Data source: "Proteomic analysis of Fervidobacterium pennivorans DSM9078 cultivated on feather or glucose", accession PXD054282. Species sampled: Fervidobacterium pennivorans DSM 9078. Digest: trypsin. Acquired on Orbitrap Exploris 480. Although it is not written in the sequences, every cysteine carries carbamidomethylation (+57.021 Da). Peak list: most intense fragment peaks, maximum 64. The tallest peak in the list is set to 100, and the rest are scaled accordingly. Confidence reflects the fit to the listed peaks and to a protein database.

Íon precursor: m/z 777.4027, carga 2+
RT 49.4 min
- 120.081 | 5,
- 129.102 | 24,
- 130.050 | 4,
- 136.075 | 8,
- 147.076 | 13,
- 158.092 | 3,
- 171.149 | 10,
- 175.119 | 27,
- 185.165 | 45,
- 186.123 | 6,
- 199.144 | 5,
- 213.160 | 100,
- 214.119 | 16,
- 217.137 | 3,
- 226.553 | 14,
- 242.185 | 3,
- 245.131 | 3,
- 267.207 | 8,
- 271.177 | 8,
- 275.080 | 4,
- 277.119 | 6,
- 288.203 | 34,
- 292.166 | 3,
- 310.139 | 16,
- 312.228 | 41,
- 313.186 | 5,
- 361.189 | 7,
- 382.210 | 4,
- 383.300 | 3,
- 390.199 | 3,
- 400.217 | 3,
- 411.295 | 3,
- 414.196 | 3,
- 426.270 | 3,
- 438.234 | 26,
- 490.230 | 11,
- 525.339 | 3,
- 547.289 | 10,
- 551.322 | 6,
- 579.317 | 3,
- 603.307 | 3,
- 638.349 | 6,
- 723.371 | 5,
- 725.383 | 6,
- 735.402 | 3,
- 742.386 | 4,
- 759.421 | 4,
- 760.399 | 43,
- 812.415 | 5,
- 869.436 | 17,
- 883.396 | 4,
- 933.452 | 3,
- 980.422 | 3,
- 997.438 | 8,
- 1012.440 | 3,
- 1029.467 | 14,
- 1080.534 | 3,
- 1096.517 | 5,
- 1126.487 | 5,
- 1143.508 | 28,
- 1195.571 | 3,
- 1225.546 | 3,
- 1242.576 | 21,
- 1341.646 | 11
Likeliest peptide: VLVVNCGSSSIKYQ, 0.99
Modifications: only the fixed ones | Formula: C67H112N18O22S | Calculated monoisotopic mass: 1552.7919 Da | Matched intensity: 63% | Backbone bonds with an ion: 12 of 13 | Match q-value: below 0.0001 | Protein: Acetate kinase (ackA, H9UAT5) | Position in protein: 3-16
Fragment annotation: y1 +Q (147.076), y2 +Y (310.139), y3 +K (438.234), y4 +I (551.322), y5 +S (638.349), y6 +S (725.383), y7 +S (812.415), y8 +G (869.436), y9 +C (1029.467), y10 +N (1143.508), y11 +V (1242.576), y12 +V (1341.646), b2 +VL (213.160), b3 +V (312.228), b4 +V (411.295), b5 +N (525.339), b7 +CG (742.386), y1-NH3 (130.050), y9-NH3 (1012.440), y10-NH3 (1126.487), y11-NH3 (1225.546), a2 (185.165), a4 (383.300), int. VV-CO (171.149), int. VN-CO (186.123), int. VV (199.144), int. VN (214.119), int. IK (242.185), int. NC (275.080), int. KY (292.166), int. VVN (313.186), int. LVVN (426.270), immonium Y (136.075)